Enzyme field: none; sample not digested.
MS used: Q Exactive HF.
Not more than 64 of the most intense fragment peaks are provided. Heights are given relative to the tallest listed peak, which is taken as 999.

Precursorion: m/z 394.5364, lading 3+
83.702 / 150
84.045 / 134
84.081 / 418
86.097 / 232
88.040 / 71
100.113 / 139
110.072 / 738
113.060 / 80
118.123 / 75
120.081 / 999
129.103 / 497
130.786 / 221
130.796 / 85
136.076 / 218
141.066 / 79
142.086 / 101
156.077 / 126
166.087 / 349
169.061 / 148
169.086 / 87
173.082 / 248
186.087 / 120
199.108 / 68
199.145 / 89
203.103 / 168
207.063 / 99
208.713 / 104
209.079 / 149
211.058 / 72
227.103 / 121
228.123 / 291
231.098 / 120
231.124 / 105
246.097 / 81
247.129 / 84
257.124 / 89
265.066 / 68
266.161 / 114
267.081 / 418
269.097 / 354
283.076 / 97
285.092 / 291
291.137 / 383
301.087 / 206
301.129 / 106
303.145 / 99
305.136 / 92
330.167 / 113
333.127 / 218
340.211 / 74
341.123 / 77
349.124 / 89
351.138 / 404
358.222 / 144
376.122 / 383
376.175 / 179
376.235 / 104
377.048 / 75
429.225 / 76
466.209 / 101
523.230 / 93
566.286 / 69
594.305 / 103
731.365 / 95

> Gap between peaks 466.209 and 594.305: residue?
Gap: 128.096 | Match: lysine (K) | Residue mass: 128.095

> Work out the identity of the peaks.
166.087,y1
303.145,y2
466.209,y3
594.305,y4
731.365,y5
186.087,b2
169.061,b2-NH3
305.136,b3-H2O
429.225,internal HKY
566.286,internal HKYH
84.045,immonium Q-NH3
84.081,immonium K-NH3
110.072,immonium H
120.081,immonium F
136.076,immonium Y

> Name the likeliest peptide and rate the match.
GQHKHKYHF
Confidence in the match: 99%

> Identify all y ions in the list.
y1, y2, y3, y4 and y5.

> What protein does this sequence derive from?
E3 ubiquitin-protein ligase RFWD3 (RFWD3, Q6PCD5), residues 430 to 438.

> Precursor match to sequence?
We calculate m/z 394.5369, so the error is -1.4 ppm.

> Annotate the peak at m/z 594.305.
m/z 594.305: y4, the last 4 residues (KYHF), charge 1+.